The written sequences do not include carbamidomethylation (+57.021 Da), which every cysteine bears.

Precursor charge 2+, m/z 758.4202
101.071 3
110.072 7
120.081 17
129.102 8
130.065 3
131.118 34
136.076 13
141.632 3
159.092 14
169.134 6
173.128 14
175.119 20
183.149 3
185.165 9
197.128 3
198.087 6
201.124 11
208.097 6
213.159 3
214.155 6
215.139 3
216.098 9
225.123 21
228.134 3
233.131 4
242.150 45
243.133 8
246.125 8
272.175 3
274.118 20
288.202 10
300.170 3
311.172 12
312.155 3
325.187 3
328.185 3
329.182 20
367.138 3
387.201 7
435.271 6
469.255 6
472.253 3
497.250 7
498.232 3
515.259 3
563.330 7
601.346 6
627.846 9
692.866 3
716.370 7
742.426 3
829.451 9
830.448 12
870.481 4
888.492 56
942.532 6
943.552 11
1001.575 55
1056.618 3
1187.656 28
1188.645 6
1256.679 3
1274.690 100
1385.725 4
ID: IQSWLEPVQFLR 0.99
Modifications: none
Calculated mass: 1514.8245 Da
Mass error: +0.9 ppm
Explained intensity: 73%
Bond coverage: 8 of 11
Neutral mass: 1514.826 Da
Assigned peaks: y10 at 1274.690, y7 at 888.492, y8 at 1001.575, b2 at 242.150, y9 at 1187.656, b2-NH3 at 225.123, b3 at 329.182, int. SW at 274.118, y1 at 175.119, Imm-F at 120.081, Imm-W at 159.092, b3-H2O at 311.172, y2 at 288.202, int. QS at 216.098, int. LE at 243.133, int. SW-CO at 246.125, int. SWL at 387.201, y4 at 563.330, b4-H2O at 497.250, y3 at 435.271, int. QS-H2O at 198.087, int. PV-CO at 169.134, a2 at 214.155, y7-H2O at 870.481, y11-NH3 at 1385.725, int. WL at 300.170, int. PV at 197.128, b4 at 515.259, int. PVQ at 325.187, y6-NH3 at 742.426, Imm-Q at 101.071, int. VQ at 228.134, y10-H2O at 1256.679, b3-NH3 at 312.155, b4-NH3 at 498.232, int. WL-CO at 272.175, y11-H2O^2 at 692.866, int. PVQF at 472.253, int. LE-CO at 215.139

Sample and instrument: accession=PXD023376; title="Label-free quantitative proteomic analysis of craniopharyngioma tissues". The sample under study is from Homo sapiens. Experimental condition: material: tumor tissue; clinical group: adamantinomatous craniopharyngioma. Protease: trypsin. For these measurements the instrument was Q Exactive Plus and fragmentation was done by HCD.